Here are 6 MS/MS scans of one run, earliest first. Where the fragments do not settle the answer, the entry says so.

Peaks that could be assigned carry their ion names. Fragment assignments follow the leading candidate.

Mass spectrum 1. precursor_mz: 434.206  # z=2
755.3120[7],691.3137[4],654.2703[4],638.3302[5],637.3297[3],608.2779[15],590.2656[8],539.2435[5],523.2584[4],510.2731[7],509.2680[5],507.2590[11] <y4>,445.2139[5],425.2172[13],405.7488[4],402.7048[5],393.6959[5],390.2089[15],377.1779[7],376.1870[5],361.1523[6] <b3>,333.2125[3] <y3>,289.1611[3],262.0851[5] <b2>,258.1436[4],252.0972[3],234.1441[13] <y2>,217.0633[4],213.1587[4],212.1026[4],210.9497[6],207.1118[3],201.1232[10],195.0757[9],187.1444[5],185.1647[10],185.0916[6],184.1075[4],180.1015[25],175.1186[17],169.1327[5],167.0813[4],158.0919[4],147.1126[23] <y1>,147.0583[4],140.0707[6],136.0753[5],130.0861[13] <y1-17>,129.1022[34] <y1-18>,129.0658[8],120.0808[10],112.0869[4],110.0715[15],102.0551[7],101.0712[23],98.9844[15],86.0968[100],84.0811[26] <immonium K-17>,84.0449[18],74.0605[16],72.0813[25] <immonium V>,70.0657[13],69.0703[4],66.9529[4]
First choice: M(ox)NVC(pam)VSK (40%)
Neutral mass: 866.397 Da

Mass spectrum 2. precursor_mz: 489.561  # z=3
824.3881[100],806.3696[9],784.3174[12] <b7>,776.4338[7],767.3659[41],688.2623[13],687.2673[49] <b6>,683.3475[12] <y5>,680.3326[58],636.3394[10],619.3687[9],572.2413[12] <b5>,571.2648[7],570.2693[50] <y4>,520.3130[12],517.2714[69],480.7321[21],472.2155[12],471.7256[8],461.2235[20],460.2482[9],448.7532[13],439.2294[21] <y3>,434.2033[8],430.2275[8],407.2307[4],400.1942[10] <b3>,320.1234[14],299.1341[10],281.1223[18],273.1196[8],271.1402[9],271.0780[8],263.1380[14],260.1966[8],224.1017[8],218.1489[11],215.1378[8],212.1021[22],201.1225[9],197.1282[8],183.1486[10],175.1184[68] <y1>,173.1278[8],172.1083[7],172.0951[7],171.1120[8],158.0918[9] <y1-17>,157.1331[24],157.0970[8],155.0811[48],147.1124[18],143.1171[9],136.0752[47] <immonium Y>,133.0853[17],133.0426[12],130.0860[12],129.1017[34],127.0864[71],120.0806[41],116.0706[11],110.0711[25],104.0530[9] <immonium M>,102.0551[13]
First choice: RQN(deam)GDDPLMTYR (85%) or RQ(deam)NGDDPLMTYR (5%)
Monoisotopic mass: 1465.6620 Da | Neutral mass: 1465.661 Da | Residues the ladder does not order: R1-N3, G4-D5, T10-Y11

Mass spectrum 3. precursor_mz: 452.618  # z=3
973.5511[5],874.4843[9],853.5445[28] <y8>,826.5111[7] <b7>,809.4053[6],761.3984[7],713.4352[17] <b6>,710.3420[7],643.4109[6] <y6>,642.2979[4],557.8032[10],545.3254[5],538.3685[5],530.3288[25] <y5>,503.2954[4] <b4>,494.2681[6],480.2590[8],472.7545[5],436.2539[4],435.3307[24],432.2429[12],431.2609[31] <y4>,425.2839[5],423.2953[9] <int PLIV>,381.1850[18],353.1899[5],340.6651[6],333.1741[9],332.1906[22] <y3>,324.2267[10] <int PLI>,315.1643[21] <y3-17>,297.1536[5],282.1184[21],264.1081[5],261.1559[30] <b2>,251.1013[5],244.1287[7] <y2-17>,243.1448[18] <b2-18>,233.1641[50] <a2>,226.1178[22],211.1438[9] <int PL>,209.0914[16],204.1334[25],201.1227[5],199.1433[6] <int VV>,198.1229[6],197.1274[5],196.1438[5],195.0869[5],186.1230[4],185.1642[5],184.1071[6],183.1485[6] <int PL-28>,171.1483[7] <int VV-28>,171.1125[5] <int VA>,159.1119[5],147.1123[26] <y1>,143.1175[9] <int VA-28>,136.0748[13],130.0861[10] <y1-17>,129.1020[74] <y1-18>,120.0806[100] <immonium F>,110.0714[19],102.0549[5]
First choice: FINKPLIVVANK (99%)
Monoisotopic mass: 1354.8337 Da | Neutral mass: 1354.832 Da | Cleavage: one end was not made by the enzyme | Residues the ladder does not order: F1-I2, N3-K4, P5-L6, A10-N11

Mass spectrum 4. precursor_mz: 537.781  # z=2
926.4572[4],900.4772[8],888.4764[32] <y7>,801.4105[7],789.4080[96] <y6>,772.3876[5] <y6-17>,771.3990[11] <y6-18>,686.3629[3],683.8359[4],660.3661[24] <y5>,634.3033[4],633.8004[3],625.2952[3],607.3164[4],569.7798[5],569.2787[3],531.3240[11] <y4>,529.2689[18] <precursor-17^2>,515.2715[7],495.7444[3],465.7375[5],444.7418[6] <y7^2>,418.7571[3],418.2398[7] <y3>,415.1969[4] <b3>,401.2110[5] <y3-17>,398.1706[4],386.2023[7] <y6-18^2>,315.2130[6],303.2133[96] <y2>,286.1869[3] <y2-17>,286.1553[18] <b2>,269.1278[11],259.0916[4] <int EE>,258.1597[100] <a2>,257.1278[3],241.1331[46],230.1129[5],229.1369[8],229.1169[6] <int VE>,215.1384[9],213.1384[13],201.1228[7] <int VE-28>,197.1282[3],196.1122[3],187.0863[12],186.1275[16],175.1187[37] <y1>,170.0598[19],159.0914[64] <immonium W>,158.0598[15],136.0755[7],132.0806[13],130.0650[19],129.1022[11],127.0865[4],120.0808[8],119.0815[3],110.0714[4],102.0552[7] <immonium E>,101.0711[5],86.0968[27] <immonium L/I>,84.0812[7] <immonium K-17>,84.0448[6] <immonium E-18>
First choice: WVEEIDKR (50%) or WVEELDKR (50%)
Neutral mass: 1073.547 Da

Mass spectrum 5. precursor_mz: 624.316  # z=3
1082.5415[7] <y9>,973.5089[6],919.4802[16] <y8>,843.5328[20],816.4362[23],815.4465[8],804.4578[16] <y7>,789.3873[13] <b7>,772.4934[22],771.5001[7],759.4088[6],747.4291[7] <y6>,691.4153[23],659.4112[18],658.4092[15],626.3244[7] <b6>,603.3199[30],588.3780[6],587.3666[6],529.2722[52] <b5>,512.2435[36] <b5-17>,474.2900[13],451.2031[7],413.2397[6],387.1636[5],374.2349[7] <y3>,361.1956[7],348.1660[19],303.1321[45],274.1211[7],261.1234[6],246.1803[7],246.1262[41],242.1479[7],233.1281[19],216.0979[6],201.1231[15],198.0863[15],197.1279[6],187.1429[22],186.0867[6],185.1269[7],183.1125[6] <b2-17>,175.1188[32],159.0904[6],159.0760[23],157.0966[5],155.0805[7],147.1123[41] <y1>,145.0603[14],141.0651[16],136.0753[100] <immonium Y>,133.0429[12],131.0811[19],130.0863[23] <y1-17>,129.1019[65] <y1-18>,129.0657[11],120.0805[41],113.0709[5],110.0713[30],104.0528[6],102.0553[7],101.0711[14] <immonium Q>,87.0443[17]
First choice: KAQSNPYYN(deam)GPYLNLK (99%)
Monoisotopic mass: 1869.9261 Da | Neutral mass: 1869.926 Da | Residues the ladder does not order: K1-N5, P11-L13, N14-L15

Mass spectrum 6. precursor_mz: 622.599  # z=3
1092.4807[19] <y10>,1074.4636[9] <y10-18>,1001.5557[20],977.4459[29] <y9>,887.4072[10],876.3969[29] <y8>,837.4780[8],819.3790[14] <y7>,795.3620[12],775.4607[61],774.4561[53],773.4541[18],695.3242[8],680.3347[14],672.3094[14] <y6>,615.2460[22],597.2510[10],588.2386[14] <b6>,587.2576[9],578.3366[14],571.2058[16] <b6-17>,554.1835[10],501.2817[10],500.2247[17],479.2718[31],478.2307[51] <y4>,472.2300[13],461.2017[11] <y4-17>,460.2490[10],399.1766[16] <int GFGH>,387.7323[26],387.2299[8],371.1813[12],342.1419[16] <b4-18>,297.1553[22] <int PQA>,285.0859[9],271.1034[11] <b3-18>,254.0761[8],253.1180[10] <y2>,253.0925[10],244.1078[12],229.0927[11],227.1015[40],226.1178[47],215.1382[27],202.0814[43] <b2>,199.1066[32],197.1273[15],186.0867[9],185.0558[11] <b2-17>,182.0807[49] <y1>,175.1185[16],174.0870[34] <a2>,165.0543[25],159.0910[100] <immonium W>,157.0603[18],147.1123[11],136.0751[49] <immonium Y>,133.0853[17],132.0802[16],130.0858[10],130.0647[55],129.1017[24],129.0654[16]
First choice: NSSANNWDTGFGHPQAY (99%)
Monoisotopic mass: 1864.7765 Da | Neutral mass: 1864.775 Da | Cleavage: one end was not made by the enzyme | Residues the ladder does not order: N1-S2, S3-N6, G12-H13, P14-Q15

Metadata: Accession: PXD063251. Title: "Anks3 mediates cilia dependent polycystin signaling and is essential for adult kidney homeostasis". Species: Mus musculus. Anti-Anks3 immunoprecipitation with Protein G magnetic beads; SDS-PAGE, 75 kDa band excised, in-gel reduction, alkylation and trypsin digestion; nanoACQUITY C18 nanoLC, Orbitrap HCD MS/MS, label-free quantitation, triplicate injections. Recorded for this sample: strain: Pkd1 flox/flox; Pax8rtTA; TetOCre; material: primary kidney cell culture; extract: anti-Anks3 immunoprecipitate, 75 kDa gel band. Digestion was done with trypsin. Analysis was carried out on Q Exactive Plus.